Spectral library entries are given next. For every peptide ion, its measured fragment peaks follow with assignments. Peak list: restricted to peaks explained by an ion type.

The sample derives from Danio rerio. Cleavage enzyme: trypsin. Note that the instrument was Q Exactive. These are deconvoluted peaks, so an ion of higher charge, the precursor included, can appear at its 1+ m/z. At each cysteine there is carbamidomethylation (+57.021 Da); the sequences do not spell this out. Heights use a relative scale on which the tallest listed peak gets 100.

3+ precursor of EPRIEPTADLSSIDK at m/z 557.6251
[102.06,23] = a1
[129.10,35] = y1-H2O
[130.09,24] = y1-NH3
[147.11,33] = y1
[173.13,12] = int(LS-CO)
[199.11,8] = a2
[201.12,28] = int(LS)
[227.10,8] = b2
[229.12,11] = int(DL)
[244.13,11] = y2-H2O
[262.14,46] = y2
[270.14,10] = int(PTA)
[365.19,8] = b3-H2O
[375.22,10] = y3
[385.17,16] = int(PTAD)
[462.26,23] = y4
[478.28,37] = b4-H2O
[496.29,18] = b4
[549.29,61] = y5
[607.32,100] = b5-H2O
[625.33,36] = b5
[662.37,34] = y6
[777.40,57] = y7
[805.42,23] = b7-H2O
[848.44,44] = y8
[949.47,10] = y9
[991.48,19] = b9-H2O
[1009.49,9] = b9
ID confidence: 99%

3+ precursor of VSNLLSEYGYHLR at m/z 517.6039
[102.06,9] = immonium E
[110.07,22] = immonium H
[136.08,64] = immonium Y
[159.11,29] = a2
[175.12,38] = y1
[187.11,23] = b2
[283.14,6] = b3-H2O
[288.20,5] = y2
[301.15,7] = b3
[315.17,19] = int(SNL)
[341.22,5] = int(NLL)
[425.26,11] = y3
[588.32,9] = y4
[645.35,48] = y5
[808.41,59] = y6
[919.45,10] = y7-H2O
[937.45,22] = y7
[1024.48,100] = y8
[1137.57,33] = y9
ID confidence: 99%